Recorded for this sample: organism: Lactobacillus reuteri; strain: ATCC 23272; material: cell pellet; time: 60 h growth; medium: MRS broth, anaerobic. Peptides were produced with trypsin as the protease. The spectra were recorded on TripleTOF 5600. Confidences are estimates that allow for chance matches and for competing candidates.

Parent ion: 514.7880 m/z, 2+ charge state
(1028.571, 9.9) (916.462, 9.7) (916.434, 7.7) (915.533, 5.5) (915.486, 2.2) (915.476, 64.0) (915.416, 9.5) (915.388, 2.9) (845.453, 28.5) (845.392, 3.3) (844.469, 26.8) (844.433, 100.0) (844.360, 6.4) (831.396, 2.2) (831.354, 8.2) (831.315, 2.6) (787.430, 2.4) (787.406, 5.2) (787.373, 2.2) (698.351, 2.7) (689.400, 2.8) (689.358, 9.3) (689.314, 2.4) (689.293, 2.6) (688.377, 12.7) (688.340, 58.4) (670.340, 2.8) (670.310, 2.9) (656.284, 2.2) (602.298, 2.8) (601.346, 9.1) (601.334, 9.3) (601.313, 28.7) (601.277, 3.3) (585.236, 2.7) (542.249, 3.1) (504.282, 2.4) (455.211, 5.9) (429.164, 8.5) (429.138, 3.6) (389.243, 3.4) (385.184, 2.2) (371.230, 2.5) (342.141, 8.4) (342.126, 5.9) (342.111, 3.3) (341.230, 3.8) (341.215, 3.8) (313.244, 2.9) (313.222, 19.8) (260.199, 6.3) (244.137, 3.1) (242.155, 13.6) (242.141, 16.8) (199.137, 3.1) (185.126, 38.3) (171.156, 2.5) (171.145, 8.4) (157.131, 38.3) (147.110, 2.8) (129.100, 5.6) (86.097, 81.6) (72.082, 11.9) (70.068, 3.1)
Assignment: IAGVSPDEIK
Probability: 99%
Calculated monoisotopic mass: 1027.5550 Da; Error: +6.3 ppm; Share of listed intensity explained: 66%; Neutral mass: 1027.561 Da; Residues whose order the peaks leave open: none
Identified fragments:
- y1, 147.11
- y2, 260.20
- y3, 389.24
- y4, 504.28
- y5, 601.31
- y6, 688.34
- y7, 787.43
- y8, 844.43
- y9, 915.48
- b2, 185.13
- b3, 242.16
- b4, 341.22
- y1-18, 129.10
- y3-18, 371.23
- y6-18, 670.34
- a2, 157.13
- a4, 313.22
- internal PDE, 342.13
- internal SPDE, 429.16
- internal PDEI, 455.21
- imm(P), 70.07
- imm(V), 72.08
- imm(L/I), 86.10